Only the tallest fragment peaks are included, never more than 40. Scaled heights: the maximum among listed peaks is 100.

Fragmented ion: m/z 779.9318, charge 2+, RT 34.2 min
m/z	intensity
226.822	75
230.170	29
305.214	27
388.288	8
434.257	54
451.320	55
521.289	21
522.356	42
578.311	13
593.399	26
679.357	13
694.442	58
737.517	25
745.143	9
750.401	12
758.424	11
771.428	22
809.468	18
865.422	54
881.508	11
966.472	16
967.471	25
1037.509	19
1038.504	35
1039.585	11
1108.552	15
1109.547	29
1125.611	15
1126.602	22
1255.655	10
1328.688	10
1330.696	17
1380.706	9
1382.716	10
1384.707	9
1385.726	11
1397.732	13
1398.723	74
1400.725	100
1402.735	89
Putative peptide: (tmtpro)-ESGTADTAAK(tmtpro) [0.99]
Chemical formula: C53[13C]14H113N13[15N]4O24; Mass error: -0.3 ppm; Bond coverage: 9 of 9; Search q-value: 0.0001; Taxon: Bdellovibrio bacteriovorus; Measured neutral mass: 1557.849 Da; Residues whose order the peaks leave open: none
Peak assignments: 305.214 whole tag, 434.257 b(1), 451.320 y(1), 521.289 b(2), 522.356 y(2), 578.311 b(3), 593.399 y(3), 679.357 b(4), 694.442 y(4), 750.401 b(5), 771.428 precursor-NH3++, 809.468 y(5), 865.422 b(6), 966.472 b(7), 1037.509 b(8), 1108.552 b(9), 1125.611 y(9)

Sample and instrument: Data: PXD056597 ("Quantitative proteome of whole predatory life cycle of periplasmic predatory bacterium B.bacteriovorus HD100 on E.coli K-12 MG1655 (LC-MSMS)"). Taxonomy: Bdellovibrio bacteriovorus HD100. Recorded for this sample: strain: HD100 and K-12 MG1655; material: cell pellet; genotype: wild type; medium: Ca/HEPES buffer. enzyme=trypsin. Tandem mass spectra were obtained on Orbitrap Fusion Lumos.